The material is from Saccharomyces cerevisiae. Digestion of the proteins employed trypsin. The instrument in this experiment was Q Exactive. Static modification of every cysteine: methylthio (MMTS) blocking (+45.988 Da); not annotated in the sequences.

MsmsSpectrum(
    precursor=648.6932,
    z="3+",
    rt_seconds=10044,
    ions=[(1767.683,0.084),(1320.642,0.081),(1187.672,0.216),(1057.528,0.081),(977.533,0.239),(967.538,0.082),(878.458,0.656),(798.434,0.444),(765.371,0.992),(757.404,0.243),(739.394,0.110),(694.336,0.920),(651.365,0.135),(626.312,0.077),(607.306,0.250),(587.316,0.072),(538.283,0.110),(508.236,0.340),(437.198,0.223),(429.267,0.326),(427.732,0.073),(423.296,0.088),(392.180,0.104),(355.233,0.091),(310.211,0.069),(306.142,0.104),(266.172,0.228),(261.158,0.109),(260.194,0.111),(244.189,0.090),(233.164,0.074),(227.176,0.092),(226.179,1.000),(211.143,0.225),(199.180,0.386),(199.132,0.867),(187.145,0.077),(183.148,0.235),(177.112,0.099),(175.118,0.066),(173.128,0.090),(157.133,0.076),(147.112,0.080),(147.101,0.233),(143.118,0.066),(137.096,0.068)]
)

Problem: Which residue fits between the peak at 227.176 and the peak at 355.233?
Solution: For a gap of 128.057, the match is glutamine (Q), with residue mass 128.059.

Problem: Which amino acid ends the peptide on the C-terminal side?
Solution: R, that is, arginine.

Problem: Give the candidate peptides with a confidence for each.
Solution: LIQSDSIPLVLASVACIR
Assignment confidence: 99%

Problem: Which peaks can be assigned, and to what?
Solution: y(1) 175.118; y(3) 437.198; y(4) 508.236; y(5) 607.306; y(6) 694.336; y(7) 765.371; y(8) 878.458; y(9) 977.533; y(11) 1187.672; b(2) 227.176; b(3) 355.233; b(7) 757.404; b(9) 967.538; b(6)-H2O 626.312; b(7)-H2O 739.394; a(2) 199.180; int. IP-CO 183.148; int. IP 211.143; int. PLV 310.211; int. IPLV 423.296